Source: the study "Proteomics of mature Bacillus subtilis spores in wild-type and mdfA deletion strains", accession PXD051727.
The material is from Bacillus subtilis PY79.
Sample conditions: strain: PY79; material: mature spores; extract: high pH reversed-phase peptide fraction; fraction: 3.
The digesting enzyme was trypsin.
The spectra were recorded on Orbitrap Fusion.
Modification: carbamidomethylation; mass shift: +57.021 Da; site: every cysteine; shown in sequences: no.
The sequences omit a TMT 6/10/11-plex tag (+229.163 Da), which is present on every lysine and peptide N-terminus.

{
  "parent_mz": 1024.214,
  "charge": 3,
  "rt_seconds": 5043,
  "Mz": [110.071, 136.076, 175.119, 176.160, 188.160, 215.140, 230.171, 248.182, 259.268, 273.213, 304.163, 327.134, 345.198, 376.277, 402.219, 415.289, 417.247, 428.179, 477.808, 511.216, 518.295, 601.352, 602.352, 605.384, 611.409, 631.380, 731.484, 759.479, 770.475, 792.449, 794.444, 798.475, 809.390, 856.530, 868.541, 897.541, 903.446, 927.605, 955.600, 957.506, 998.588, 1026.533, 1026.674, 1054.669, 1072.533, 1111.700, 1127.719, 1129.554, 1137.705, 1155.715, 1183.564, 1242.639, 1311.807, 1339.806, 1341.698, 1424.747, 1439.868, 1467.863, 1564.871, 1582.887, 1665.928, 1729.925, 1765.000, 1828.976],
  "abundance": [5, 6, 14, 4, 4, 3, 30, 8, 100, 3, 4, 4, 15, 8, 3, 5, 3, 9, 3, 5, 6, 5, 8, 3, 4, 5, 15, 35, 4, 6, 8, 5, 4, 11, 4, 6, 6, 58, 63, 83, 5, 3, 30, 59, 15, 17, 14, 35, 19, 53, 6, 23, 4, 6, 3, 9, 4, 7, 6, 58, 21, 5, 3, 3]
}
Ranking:
1. DGKPVVTPSQDM(+15.99)VLGN(+0.98)YYLTLER	secure, 99%
Modifications: oxidation on M12 and deamidation on N16 | Elemental formula: C131[13C]8H222N30[15N]2O43S | Share of listed intensity explained: 77% | Backbone bonds with an ion: 21 of 22 | Organism: Bacillus subtilis | Precursor neutral mass: 3069.620 Da | Residues whose order the peaks leave open: P8-S9
Marked peaks:
ion	m/z
y1	175.12
y2	304.16
y3	417.25
y4	518.30
y5	631.38
y6	794.44
y7	957.51
y8	1072.53
y9	1129.55
y10	1242.64
y11	1341.70
b1	345.20
b2	402.22
b3	759.48
b4	856.53
b5	955.60
b6	1054.67
b7	1155.72
b9	1339.81
b10	1467.86
b11	1582.89
b12	1729.93
y12-64	1424.75
b7-18	1137.71
b11-18	1564.87
b12-64	1665.93
b13-64	1765.00
a3	731.48
a5	927.61
a6	1026.67
a7	1127.72
a9	1311.81
a10	1439.87
int LT	215.14
int YY	327.13
int GK	415.29
int PSQD	428.18
int GKPV	611.41
imm Y	136.08
whole tag	230.17